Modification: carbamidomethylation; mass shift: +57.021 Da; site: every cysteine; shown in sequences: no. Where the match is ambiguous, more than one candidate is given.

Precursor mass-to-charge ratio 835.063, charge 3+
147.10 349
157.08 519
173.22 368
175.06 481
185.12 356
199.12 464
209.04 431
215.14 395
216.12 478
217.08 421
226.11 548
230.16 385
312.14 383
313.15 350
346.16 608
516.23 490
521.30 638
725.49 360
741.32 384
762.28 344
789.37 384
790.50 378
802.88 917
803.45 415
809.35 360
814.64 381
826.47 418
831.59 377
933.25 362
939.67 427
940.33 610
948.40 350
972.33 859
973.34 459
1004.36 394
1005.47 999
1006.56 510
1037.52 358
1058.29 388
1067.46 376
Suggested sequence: SLRLQSSSASYGGGFGGGSCQLGGGR
Probability: 60%
Annotation:
157.08  y1-H2O
173.22  a2
175.06  y1
346.16  y4
948.40  y10
1005.47  y11
1006.56  y11 M+1

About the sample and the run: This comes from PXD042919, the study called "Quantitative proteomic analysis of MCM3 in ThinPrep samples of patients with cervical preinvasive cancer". Organism: Homo sapiens. Recorded for this sample: material: cervical cytology cells (ThinPrep liquid-based sample); method: Orbitrap Fusion Lumos, DDA. The digestion used trypsin. Fragment tolerance: 0.5 m/z.